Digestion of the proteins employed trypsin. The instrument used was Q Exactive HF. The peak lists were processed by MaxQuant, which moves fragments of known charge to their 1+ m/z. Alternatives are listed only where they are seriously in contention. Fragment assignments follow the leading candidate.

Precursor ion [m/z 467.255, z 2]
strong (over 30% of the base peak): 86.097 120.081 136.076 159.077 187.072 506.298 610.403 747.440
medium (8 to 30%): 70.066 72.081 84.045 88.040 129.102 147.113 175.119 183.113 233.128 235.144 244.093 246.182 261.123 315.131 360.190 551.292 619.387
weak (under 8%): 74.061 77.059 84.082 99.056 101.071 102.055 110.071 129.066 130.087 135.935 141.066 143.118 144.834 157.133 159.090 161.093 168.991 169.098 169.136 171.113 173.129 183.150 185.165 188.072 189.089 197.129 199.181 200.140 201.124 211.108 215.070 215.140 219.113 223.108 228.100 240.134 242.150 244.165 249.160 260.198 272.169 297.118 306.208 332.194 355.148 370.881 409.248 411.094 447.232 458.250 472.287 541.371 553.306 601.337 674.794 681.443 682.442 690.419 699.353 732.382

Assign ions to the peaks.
{"y1 +K": 147.113, "y2 +V": 246.182, "y3 +Y": 409.248, "y4 +P": 506.298, "y5 +I": 619.387, "y6 +A": 690.419, "y7 +G": 747.440, "b2 +DA": 187.072, "b3 +G": 244.093, "b4 +A": 315.131, "y1-18": 129.102, "y1-17": 130.087, "b4-18": 297.118, "a1": 88.040, "a2": 159.077, "prec-18(2+)": 458.250, "internal-AG-28": 101.071, "internal-AG": 129.066, "internal-PY-28": 233.128, "internal-GAI": 242.150, "internal-PY": 261.123, "internal-PYV": 360.190, "immonium P": 70.066, "immonium V": 72.081, "immonium K-17": 84.082, "immonium L/I": 86.097, "immonium Y": 136.076}

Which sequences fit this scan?
DAGAIPYVK (0.99)

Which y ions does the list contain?
y1, y2, y3, y4, y5, y6 and y7.

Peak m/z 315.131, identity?
Identity of m/z 315.131: b4 - the first 4 residues (DAGA), charge 1+.